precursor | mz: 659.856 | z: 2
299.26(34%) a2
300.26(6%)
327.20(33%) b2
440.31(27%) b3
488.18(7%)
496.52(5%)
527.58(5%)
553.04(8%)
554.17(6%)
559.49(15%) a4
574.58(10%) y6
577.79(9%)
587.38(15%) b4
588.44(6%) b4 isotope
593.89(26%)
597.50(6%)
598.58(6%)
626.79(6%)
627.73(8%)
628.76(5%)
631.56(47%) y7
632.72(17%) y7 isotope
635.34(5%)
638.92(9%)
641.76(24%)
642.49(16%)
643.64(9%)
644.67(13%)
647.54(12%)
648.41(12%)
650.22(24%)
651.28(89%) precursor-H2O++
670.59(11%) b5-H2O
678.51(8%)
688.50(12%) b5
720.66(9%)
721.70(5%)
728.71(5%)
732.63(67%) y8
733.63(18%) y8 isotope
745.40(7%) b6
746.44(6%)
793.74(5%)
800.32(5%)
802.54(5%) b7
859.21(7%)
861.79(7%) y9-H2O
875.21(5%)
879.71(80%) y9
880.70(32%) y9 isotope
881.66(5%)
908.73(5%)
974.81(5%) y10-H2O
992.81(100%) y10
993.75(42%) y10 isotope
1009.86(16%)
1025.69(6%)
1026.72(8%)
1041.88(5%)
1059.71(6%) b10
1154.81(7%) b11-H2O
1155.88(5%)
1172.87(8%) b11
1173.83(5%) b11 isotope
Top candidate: YYLFTGGGTVLK [very strong]
Modified residues: none
Molecular formula: C64H95N13O17
Calculated monoisotopic mass: 1317.6969 Da
Intensity explained: 68%
Bond coverage: 8 of 11
Precursor neutral mass: 1317.697 Da
Order not fixed by the main ion series: G8-V10

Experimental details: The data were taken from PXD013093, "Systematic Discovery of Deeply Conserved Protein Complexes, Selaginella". Species: Selaginella moellendorffii. Sample details: run type: fraction series; material: green tissue; extract: native protein extract, size exclusion chromatography; fraction: SEC fraction 20. The proteins had been digested by trypsin. Recorded on Orbitrap Fusion Lumos. Expect fragment mass errors of up to 0.5 m/z.